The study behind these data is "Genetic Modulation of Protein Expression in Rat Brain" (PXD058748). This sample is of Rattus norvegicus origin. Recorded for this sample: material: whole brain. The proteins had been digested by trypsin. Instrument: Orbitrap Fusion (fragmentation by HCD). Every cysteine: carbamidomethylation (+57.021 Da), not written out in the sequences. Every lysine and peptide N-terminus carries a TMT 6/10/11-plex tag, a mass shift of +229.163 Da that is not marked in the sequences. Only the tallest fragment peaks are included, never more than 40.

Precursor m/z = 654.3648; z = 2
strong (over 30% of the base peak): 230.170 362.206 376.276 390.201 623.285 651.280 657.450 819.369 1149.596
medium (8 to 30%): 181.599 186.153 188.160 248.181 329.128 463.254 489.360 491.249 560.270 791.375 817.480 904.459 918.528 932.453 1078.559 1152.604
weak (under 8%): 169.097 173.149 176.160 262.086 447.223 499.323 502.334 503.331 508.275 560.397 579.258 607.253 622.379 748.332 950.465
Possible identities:
#1 CTCPALK: very strong
Modified residues: only the fixed ones | Formula: C50[13C]8H100N12[15N]2O15S2 | Monoisotopic mass: 1306.7143 Da | Precursor mass error: +0.6 ppm | Share of listed intensity explained: 77% | Bond coverage: 6 of 6 | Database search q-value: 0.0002 | Source protein: Chromodomain-helicase-DNA-binding protein 4 (Chd4, E9PU01) | Precursor neutral mass: 1306.715 Da
Identified fragments:
| m/z | ion |
|---|---|
| 169.10 | PA internal |
| 230.17 | tag ion |
| 262.09 | TC internal |
| 329.13 | CPA internal |
| 362.21 | a1+ |
| 376.28 | y1+ |
| 390.20 | b1+ |
| 463.25 | a2+ |
| 489.36 | y2+ |
| 491.25 | b2+ |
| 560.40 | y3+ |
| 623.29 | a3+ |
| 651.28 | b3+ |
| 657.45 | y4+ |
| 748.33 | b4+ |
| 791.38 | a5+ |
| 817.48 | y5+ |
| 819.37 | b5+ |
| 904.46 | a6+ |
| 918.53 | y6+ |
| 932.45 | b6+ |